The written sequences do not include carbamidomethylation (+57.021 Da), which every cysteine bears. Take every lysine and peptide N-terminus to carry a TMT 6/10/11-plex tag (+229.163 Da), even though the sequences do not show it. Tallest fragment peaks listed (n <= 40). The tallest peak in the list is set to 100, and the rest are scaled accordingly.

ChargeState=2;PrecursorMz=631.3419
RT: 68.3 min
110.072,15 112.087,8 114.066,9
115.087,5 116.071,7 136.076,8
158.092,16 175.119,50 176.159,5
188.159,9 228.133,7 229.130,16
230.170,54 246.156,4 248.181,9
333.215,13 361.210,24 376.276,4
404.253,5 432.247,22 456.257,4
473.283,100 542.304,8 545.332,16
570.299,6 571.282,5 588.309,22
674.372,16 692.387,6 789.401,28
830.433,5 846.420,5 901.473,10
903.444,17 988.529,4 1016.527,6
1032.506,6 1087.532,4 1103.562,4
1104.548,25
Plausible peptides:
* MALEN[Deamidated]GGLAR (0.99)
Modified residues: deamidation on N5
Calculated monoisotopic mass: 1260.6699 Da
Error: -0.5 ppm
Cleavages seen: 9 of 9
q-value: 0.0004
Protein: Inter-alpha-trypsin inhibitor heavy chain H4 (ITIH4, Q3T052)
Order not fixed by the main ion series: none
Assignments:
Imm-R-NH3 112.09
y1-NH3 158.09
y1 175.12
internal GGL 228.13
y2-NH3 229.13
tag ion 230.17
y2 246.16
a1 333.22
b1 361.21
a2 404.25
b2 432.25
y5-NH3 456.26
y5 473.28
b3 545.33
y6-NH3 571.28
y6 588.31
b4 674.37
b5 789.40
y8 830.43
b6 846.42
y9 901.47
b7 903.44
a8 988.53
b8 1016.53

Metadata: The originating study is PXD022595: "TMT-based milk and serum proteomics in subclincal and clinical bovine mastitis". The sample is from Bos taurus. Conditions of this sample: material: serum. The peptides result from digestion with trypsin. Measured on Q Exactive.